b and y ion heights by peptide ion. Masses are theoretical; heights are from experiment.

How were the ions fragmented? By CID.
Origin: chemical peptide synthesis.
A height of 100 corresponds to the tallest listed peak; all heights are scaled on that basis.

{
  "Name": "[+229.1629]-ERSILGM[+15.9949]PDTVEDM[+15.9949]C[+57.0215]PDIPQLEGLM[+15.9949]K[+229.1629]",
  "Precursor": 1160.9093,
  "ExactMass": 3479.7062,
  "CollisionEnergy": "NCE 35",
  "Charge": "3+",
  "peak_list": {"376.276": [3, "y1"],"523.311": [3, "y2"],"580.831": [12, "y8^2"],"622.829": [18, "b9^2"],"693.417": [12, "y4"],"715.430": [3, "b4"],"743.413": [3, "y11^2"],"787.408": [6, "b12^2"],"822.459": [9, "y5"],"823.428": [3, "y12^2"],"828.514": [9, "b5"],"844.922": [30, "b13^2"],"885.536": [3, "b6"],"918.439": [3, "b14^2"],"935.543": [9, "y6"],"998.455": [6, "b15^2"],"1032.571": [15, "b7"],"1063.602": [6, "y7"],"1104.495": [61, "b17^2"],"1119.039": [100, "y17^2"],"1129.624": [64, "b8"],"1160.655": [6, "y8"],"1209.563": [12, "b19^2"],"1225.078": [12, "y19^2"],"1244.651": [9, "b9"],"1273.739": [42, "y9"],"1330.134": [9, "b21^2"],"1383.649": [3, "y22^2"],"1394.656": [15, "b22^2"],"1423.166": [3, "b23^2"],"1444.767": [6, "b11"],"1485.818": [18, "y11"],"1573.809": [3, "b12"],"1645.849": [3, "y12"],"1688.836": [6, "b13"],"1792.885": [15, "y13"],"1907.911": [3, "y14"]}
}

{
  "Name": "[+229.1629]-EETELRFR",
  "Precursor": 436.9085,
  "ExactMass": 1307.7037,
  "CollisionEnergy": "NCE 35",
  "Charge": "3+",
  "peak_list": {"175.119": [3, "y1"],"296.190": [100, "y4^2"],"322.187": [6, "y2"],"359.213": [4, "b1"],"360.711": [1, "y5^2"],"411.235": [30, "y6^2"],"475.756": [3, "y7^2"],"488.255": [13, "b2"],"494.269": [7, "b6^2"],"567.803": [5, "b7^2"],"589.303": [4, "b3"],"718.346": [26, "b4"]}
}

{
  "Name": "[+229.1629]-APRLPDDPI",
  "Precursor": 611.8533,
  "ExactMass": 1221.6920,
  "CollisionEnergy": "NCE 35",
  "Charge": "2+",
  "peak_list": {"440.266": [6, "b6^2"],"461.753": [3, "y8^2"],"497.780": [100, "b7^2"],"556.261": [2, "y5"]}
}

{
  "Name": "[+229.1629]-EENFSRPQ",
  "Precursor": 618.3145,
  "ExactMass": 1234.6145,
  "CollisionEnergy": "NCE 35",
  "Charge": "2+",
  "peak_list": {"244.129": [33, "y2"],"359.213": [19, "b1"],"400.230": [3, "y3"],"487.262": [12, "y4"],"488.255": [38, "b2"],"496.754": [100, "b6^2"],"545.280": [33, "b7^2"],"602.298": [22, "b3"],"634.331": [8, "y5"],"748.374": [33, "y6"],"749.367": [32, "b4"],"836.399": [18, "b5"],"877.416": [24, "y7"],"992.500": [10, "b6"]}
}

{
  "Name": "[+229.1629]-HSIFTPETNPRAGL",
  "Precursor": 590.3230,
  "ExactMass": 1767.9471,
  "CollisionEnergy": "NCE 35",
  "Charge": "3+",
  "peak_list": {"284.176": [4, "b3^2"],"357.710": [15, "b4^2"],"364.706": [2, "y7^2"],"367.229": [2, "b1"],"408.234": [27, "b5^2"],"416.262": [2, "y4"],"454.261": [5, "b2"],"456.761": [1, "b6^2"],"477.754": [100, "y9^2"],"513.314": [39, "y5"],"521.282": [18, "b7^2"],"528.278": [32, "y10^2"],"567.345": [30, "b3"],"571.806": [12, "b8^2"],"601.812": [2, "y11^2"],"627.357": [12, "y6"],"628.827": [19, "b9^2"],"677.354": [1, "b10^2"],"701.870": [1, "y13^2"],"714.414": [21, "b4"],"728.405": [18, "y7"],"755.404": [5, "b11^2"],"815.461": [63, "b5"],"819.433": [4, "b13^2"],"857.448": [10, "y8"],"912.514": [2, "b6"],"954.500": [41, "y9"],"1041.557": [1, "b7"],"1055.548": [3, "y10"],"1202.616": [1, "y11"]}
}

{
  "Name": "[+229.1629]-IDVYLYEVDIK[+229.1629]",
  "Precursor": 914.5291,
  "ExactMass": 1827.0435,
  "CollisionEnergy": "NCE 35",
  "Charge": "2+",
  "peak_list": {"343.254": [12, "b1"],"376.276": [28, "y1"],"458.281": [69, "b2"],"489.360": [100, "y2"],"557.350": [28, "b3"],"604.387": [22, "y3"],"703.455": [22, "y4"],"720.413": [50, "b4"],"832.498": [28, "y5"],"833.497": [56, "b5"],"995.561": [47, "y6"],"996.560": [31, "b6"],"1108.645": [38, "y7"],"1125.603": [44, "b7"],"1224.671": [25, "b8"],"1271.708": [38, "y8"],"1339.698": [97, "b9"],"1370.777": [38, "y9"],"1452.782": [12, "b10"],"1485.804": [22, "y10"]}
}

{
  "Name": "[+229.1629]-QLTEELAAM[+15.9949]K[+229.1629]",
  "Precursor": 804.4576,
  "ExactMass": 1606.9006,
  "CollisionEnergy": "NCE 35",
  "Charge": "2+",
  "peak_list": {"358.229": [78, "b1"],"376.276": [47, "y1"],"471.313": [56, "b2"],"523.311": [18, "y2"],"572.361": [38, "b3"],"594.348": [32, "y3"],"665.385": [34, "y4"],"701.403": [73, "b4"],"778.469": [37, "y5"],"830.446": [100, "b5"],"907.512": [31, "y6"],"943.530": [92, "b6"],"1014.567": [100, "b7"],"1036.555": [23, "y7"],"1085.604": [77, "b8"],"1137.602": [41, "y8"],"1232.639": [17, "b9"],"1250.686": [38, "y9"]}
}

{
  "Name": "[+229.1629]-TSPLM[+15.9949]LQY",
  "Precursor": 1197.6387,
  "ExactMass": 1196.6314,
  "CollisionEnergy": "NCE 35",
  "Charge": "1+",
  "peak_list": {"418.250": [20, "b2"],"515.303": [2, "b3"],"570.259": [1, "y4"],"628.387": [44, "b4"],"683.343": [6, "y5"],"775.422": [38, "b5"],"780.396": [24, "y6"],"867.428": [16, "y7"],"888.506": [48, "b6"],"1016.565": [100, "b7"]}
}

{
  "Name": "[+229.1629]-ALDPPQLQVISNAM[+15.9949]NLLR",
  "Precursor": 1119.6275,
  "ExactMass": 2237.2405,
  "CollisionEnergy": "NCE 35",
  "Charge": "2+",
  "peak_list": {"414.291": [4, "b2"],"529.318": [100, "b3"],"626.371": [1, "b4"],"733.403": [1, "y6"],"855.472": [10, "y15^2"],"934.477": [4, "y8"],"964.567": [1, "b7"],"1047.562": [2, "y9"],"1092.625": [1, "b8"],"1191.693": [1, "b9"],"1274.688": [2, "y11"],"1304.778": [3, "b10"],"1612.884": [1, "y14"],"1709.937": [86, "y15"],"1824.964": [2, "y16"]}
}